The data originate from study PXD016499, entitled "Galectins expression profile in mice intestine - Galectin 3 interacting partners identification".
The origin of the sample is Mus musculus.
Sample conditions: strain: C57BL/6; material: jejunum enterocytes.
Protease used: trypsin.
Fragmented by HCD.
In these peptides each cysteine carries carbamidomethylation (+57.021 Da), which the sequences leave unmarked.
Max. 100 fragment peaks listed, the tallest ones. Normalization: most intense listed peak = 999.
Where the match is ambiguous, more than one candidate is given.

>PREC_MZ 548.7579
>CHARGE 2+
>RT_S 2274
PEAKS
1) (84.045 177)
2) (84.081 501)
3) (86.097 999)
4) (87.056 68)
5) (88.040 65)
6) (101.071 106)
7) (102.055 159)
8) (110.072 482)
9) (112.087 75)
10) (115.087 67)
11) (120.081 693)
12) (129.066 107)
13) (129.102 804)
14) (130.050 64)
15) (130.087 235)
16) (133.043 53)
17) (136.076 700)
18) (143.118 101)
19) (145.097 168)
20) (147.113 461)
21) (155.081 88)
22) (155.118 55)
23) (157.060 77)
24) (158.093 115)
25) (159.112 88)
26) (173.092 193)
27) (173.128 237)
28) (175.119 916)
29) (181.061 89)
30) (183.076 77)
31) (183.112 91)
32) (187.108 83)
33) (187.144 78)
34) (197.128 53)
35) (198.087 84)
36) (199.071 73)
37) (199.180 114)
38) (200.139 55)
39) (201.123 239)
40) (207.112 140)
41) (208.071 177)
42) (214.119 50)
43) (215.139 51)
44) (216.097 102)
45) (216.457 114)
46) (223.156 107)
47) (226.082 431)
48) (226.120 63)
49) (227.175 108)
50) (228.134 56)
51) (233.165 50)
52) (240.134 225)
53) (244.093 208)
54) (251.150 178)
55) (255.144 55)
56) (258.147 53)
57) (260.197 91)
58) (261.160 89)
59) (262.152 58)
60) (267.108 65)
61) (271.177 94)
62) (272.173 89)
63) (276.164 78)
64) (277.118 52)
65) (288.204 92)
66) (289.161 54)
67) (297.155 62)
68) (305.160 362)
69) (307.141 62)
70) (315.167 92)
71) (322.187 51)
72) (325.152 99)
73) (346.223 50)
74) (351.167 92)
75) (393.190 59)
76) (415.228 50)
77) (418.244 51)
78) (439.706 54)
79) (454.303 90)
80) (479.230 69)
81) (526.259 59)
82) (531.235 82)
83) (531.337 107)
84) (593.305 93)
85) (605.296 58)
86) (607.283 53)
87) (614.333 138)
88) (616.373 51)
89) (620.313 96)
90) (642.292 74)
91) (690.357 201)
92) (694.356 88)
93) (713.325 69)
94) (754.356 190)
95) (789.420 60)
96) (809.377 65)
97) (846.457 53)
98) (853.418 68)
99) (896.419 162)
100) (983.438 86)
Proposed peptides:
1. [Acetyl]-NSVFQQGM[Oxidation]K: 85%
Mods: acetylation on the N-terminus and oxidation on M8 | Elemental formula: C46H73N13O16S | Calculated monoisotopic mass: 1095.5019 Da | Error: -0.6 ppm | Intensity explained: 34% | Backbone bonds with an ion: 7 of 8 | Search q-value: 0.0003 | Neutral mass: 1095.501 Da
Assignments:
imm(Q-NH3) 84.05
imm(K-NH3) 84.08
imm(N) 87.06
imm(Q) 101.07
imm(F) 120.08
a1 129.07
y1-H2O 129.10
y1-NH3 130.09
y1 147.11
b1 157.06
a2 216.10
b2-H2O 226.08
b2 244.09
y2-NH3 277.12
a3 315.17
b3-H2O 325.15
y3 351.17
y4-CH4SO 415.23
y4 479.23
y5 607.28
y6-CH4SO 690.36
y6 754.36
y7-CH4SO 789.42
y7 853.42